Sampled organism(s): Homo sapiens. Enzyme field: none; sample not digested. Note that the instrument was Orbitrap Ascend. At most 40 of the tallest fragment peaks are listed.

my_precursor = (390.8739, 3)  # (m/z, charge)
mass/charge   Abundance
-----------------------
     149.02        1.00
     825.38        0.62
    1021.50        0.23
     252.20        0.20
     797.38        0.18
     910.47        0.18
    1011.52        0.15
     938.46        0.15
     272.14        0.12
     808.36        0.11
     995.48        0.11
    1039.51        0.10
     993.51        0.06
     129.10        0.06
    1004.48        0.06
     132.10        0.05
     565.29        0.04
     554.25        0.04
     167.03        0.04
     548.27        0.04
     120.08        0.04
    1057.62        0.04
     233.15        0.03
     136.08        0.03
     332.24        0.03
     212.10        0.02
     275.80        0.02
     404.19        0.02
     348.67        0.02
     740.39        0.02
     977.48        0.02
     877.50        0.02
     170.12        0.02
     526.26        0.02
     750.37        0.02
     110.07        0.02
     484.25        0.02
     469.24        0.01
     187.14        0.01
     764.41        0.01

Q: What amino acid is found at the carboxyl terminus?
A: Residue: leucine or isoleucine (L/I).

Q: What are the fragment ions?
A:
132.10 y(1) +I
233.15 y(2) +T
272.14 b(2) +RD
565.29 b(4) +HR
348.67 b(5)^2+ +M
825.38 b(6) +E
938.46 b(7) +I
1039.51 b(8) +T
548.27 b(4)-NH3
808.36 b(6)-NH3
404.19 b(6)-H2O^2+
1021.50 b(8)-H2O
797.38 a(6)
910.47 a(7)
1011.52 a(8)
554.25 internal-HRME
110.07 H immonium

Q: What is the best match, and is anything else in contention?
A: RDHRMEITI
Assignment confidence: very strong, 99%

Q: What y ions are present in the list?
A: y1 and y2.

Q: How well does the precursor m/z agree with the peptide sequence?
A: By calculation the m/z is 390.8731, which means an error of +2.0 ppm.

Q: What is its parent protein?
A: Cyclin-dependent kinase 11B (CDK11B, P21127), residues 54 to 62.

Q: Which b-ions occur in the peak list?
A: b2, b4, b5, b6, b7 and b8.